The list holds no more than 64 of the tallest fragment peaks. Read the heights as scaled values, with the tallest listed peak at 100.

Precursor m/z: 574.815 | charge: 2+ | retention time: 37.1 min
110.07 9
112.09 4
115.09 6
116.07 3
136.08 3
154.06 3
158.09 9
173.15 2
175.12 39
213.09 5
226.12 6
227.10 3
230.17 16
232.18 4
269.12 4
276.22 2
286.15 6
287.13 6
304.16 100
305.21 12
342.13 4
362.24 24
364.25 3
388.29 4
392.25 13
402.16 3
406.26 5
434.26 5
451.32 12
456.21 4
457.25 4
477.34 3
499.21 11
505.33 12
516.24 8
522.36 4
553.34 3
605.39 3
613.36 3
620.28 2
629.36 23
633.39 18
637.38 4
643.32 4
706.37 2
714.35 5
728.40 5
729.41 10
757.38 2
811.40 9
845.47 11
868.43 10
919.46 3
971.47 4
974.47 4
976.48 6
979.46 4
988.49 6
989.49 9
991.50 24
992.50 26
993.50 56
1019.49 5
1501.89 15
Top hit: (tmtpro)-SLQPDER
Estimated confidence: 0.98
Competing matches: none
Mods: a TMTpro tag on the N-terminus
Calculated mass: 1147.6158 Da
Cleavages seen: 5 of 6
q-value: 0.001
Precursor neutral mass: 1147.615 Da
Stretches of unproven order: P4-D5
Identified fragments: 175.12 -> y_1, 304.16 -> y_2, 516.24 -> y_4, 757.38 -> y_6, 392.25 -> b_1, 505.33 -> b_2, 633.39 -> b_3, 845.47 -> b_5, 158.09 -> y_1-NH3, 286.15 -> y_2-H2O, 287.13 -> y_2-NH3, 402.16 -> y_3-NH3, 499.21 -> y_4-NH3, 364.25 -> a_1, 477.34 -> a_2, 605.39 -> a_3, 342.13 -> int PDE, 112.09 -> Imm-R-NH3, 305.21 -> tag ion

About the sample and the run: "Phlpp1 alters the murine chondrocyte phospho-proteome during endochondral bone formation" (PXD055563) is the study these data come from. The sample under study is from Mus musculus. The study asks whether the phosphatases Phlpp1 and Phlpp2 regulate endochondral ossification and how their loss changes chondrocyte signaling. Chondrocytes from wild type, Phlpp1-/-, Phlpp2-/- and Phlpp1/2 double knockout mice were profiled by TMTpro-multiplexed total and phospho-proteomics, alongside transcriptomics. Conditions of this sample: material: chondrocytes; extract: total protein (unenriched); fraction: 05. The digest was prepared with trypsin. The mass spectrometer was Orbitrap Fusion Lumos.